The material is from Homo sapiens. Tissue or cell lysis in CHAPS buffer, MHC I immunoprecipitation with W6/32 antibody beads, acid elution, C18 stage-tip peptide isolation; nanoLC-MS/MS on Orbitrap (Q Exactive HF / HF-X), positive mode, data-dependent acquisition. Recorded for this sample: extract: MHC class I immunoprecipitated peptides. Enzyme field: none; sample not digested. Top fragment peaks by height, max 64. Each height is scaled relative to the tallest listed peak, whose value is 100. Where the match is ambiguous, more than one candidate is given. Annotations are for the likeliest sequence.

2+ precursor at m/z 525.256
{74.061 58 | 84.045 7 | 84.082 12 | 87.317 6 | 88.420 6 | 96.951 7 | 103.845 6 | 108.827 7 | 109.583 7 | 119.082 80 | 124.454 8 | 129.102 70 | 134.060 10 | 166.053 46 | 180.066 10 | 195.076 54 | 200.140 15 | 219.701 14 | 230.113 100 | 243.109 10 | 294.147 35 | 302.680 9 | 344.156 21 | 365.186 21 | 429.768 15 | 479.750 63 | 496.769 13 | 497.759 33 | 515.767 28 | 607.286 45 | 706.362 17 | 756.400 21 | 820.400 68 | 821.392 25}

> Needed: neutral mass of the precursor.
Computed: 1048.497 Da. Method: (m/z − 1.00728) × 2.

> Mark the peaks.
y1 +M[+15.9949]	166.053
y2 +K	294.147
y3 +A	365.186
y5 +NQ	607.286
y7 +NV	820.400
b2 +TQ	230.113
b3 +N	344.156
y7-CH4SO	756.400
a1	74.061
int. AK	200.140
int. QN	243.109
imm. Q-NH3	84.045
imm. K-NH3	84.082

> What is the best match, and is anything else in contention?
1. TQNVNQAKM[+15.9949] (confidence 99%)

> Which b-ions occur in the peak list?
b2 and b3.

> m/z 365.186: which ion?
m/z 365.186 corresponds to y3, i.e. the last 3 residues (AKM), charge 1+.

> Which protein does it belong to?
Melanoma-associated antigen D1 (MAGED1, Q9Y5V3), residues 197 to 205.

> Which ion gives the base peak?
Ion b2 is the peak at m/z 230.113: the first 2 residues (TQ), charge 1+.